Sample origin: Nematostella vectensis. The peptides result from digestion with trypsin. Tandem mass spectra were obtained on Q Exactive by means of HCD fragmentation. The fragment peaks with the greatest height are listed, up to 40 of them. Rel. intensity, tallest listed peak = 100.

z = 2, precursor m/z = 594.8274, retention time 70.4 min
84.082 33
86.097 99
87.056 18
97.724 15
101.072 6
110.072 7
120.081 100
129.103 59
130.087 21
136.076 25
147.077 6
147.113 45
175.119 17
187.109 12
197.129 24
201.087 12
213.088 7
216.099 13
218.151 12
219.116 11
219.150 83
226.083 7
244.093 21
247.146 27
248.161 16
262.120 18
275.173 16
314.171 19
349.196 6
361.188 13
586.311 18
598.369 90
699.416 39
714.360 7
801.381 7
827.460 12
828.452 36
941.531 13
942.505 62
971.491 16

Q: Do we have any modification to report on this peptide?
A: No.

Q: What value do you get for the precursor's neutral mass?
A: The calculation (m/z − 1.00728) × 2 returns 1187.640 Da.

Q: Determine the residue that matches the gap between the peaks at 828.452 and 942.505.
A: A gap of 114.053 fits asparagine (N), residue mass 114.043.

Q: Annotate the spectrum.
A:
| m/z | ion |
|---|---|
| 175.119 | y1 +R |
| 598.369 | y5 |
| 699.416 | y6 +T |
| 828.452 | y7 +E |
| 942.505 | y8 +N |
| 247.146 | b2 +VF |
| 361.188 | b3 +N |
| 219.150 | a2 |
| 586.311 | parent-NH3²⁺ |
| 216.099 | int. NE-CO |
| 226.083 | int. NE-H2O |
| 244.093 | int. NE |
| 262.120 | int. FN |
| 86.097 | imm(L/I) |
| 87.056 | imm(N) |
| 120.081 | imm(F) |

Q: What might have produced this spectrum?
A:
1. VFNETPINVR, 0.99

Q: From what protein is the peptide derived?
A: Coatomer subunit gamma (NEMVEDRAFT_v1g186367, A7S6Q5), residues 33 to 42.

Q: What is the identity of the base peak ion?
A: m/z 120.081 represents imm(F), namely the immonium ion of phenylalanine.

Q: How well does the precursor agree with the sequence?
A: The m/z should be 594.8222 in theory, so the error is +8.7 ppm.